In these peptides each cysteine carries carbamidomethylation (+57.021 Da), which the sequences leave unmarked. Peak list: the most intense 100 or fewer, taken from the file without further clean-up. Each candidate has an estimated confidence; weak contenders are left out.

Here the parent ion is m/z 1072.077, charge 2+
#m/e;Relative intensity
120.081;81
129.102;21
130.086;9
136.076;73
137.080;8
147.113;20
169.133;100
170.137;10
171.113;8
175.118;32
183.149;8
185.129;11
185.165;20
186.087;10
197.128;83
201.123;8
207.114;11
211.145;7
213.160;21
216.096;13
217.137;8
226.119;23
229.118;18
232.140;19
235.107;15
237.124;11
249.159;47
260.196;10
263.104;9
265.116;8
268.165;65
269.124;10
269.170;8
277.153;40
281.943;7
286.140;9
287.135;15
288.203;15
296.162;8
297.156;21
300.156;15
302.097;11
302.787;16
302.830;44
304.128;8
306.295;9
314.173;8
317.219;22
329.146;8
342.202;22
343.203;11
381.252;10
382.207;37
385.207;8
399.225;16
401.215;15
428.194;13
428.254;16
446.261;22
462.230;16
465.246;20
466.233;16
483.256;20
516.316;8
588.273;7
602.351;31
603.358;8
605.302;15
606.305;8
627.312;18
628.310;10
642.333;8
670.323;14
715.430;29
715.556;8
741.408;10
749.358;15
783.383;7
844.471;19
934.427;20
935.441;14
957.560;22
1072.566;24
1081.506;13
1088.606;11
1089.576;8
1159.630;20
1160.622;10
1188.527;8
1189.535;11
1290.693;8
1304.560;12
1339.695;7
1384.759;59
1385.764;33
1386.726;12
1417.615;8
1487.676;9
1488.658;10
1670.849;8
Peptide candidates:
  LYPVANTPQAMLELGVEGIK (0.99)
Mods: none
Elemental formula: C97H159N23O29S
Theoretical neutral mass: 2142.1395 Da
Matched intensity: 42%
Backbone bonds with an ion: 13 of 19
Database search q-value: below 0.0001
From protein: Endonuclease III (nth, B4EW01)
Peaks accounted for:
129.102,y1-H2O
130.086,y1-NH3
136.076,imm Y
137.080,imm Y isotope
147.113,y1
249.159,a2
260.196,y2
268.165,internal PVA
269.124,internal ANT-H2O
269.170,internal PVA isotope
277.153,b2
286.140,internal GVE
287.135,internal ANT
297.156,internal PQA
300.156,internal ELG
317.219,y3
382.207,internal PVAN
399.225,internal ELGV
428.194,internal PQAM
428.254,y4-H2O
446.261,y4
483.256,internal PVANT
602.351,y6
603.358,y6 isotope
670.323,internal PQAMLE
715.430,y7
844.471,y8
957.560,y9
1088.606,y10
1159.630,y11
1384.759,y13
1385.764,y13 isotope
1670.849,y16

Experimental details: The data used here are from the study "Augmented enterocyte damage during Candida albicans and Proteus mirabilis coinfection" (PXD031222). The study covers Candida albicans and Proteus mirabilis HI4320. Sample details: strain: HI4320; medium: KBM cell culture medium; treatment: none (unconditioned medium); time: 5 h. For digestion, trypsin was used. Measurements were performed with Q Exactive HF as the instrument.